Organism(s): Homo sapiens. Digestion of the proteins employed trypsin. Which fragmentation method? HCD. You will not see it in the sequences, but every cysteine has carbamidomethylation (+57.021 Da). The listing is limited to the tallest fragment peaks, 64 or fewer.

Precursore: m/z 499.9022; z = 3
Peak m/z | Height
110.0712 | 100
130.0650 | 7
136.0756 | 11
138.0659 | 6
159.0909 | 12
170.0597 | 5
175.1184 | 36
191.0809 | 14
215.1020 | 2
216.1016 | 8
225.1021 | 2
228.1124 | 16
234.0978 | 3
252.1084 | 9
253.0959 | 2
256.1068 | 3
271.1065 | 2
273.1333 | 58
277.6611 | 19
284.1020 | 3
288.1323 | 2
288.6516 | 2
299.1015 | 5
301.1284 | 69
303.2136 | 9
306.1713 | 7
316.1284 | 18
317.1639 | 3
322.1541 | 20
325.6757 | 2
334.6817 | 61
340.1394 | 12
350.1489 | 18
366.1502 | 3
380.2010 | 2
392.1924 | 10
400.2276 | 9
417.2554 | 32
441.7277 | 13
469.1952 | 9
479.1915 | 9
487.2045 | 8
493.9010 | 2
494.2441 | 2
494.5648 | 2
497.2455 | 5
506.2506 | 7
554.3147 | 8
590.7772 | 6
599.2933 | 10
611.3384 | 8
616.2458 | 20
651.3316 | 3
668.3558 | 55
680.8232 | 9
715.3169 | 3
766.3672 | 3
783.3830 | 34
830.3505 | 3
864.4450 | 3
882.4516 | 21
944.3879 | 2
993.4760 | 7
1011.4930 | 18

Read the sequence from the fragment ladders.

Taking the precursor at m/z 499.9022 with its charge of 3+, we get a neutral mass of 1496.685 Da.

y series, read from the C-terminus, starting from water plus a proton (19.018):
y1 175.1184: +156.1006 = R
y2 303.2136: +128.0952 = K
y3 417.2554: +114.0418 = N
y4 554.3147: +137.0593 = H
y5 611.3384: +57.0237 = G
y6 668.3558: +57.0174 = G
y7 783.3830: +115.0272 = D
y8 882.4516: +99.0686 = V
y9 1011.4930: +129.0414 = E
From the end of the y ladder to the whole peptide (MH+): 486.20 = a gap, not read here

b ions: N-terminus first, starting mass one proton (1.007):
b2 301.1284: +300.1211 = maybe H + Y, or N + W; order not shown
b3 487.2045: +186.0761 = W
b4 616.2458: +129.0413 = E
b5 715.3169: +99.0711 = V
b6 830.3505: +115.0336 = D
b? 944.3879: +114.0374 = a mass that would fit N, or G + G

Putting the steps together: <gap 300.1211>WEVDGGHNKR. This is not a full sequence.

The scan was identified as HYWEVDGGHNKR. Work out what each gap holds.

300.1211 = HY (calculated 300.122)
Peptide mass: 1496.691 Da (calculated).

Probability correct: 0.99
Explained peaks: 175.1184 -> y(1); 303.2136 -> y(2); 417.2554 -> y(3); 554.3147 -> y(4); 277.6611 -> y(4)²⁺; 611.3384 -> y(5); 306.1713 -> y(5)²⁺; 668.3558 -> y(6); 334.6817 -> y(6)²⁺; 783.3830 -> y(7); 392.1924 -> y(7)²⁺; 882.4516 -> y(8); 441.7277 -> y(8)²⁺; 1011.4930 -> y(9); 506.2506 -> y(9)²⁺; 599.2933 -> y(10)²⁺; 680.8232 -> y(11)²⁺; 301.1284 -> b(2); 487.2045 -> b(3); 616.2458 -> b(4); 715.3169 -> b(5); 830.3505 -> b(6); 944.3879 -> b(8); 400.2276 -> y(3)-NH3; 651.3316 -> y(6)-NH3; 864.4450 -> y(8)-H2O; 993.4760 -> y(9)-H2O; 497.2455 -> y(9)-H2O²⁺; 590.7772 -> y(10)-NH3²⁺; 469.1952 -> b(3)-H2O; 273.1333 -> a(2); 493.9010 -> prec-H2O³⁺; 215.1020 -> internal VD; 252.1084 -> internal HN; 288.1323 -> internal WE-CO; 316.1284 -> internal WE; 322.1541 -> internal YW-CO; 350.1489 -> internal YW; 366.1502 -> internal GGHN; 380.2010 -> internal HNK; 479.1915 -> internal YWE; 110.0712 -> immonium H; 136.0756 -> immonium Y; 159.0909 -> immonium W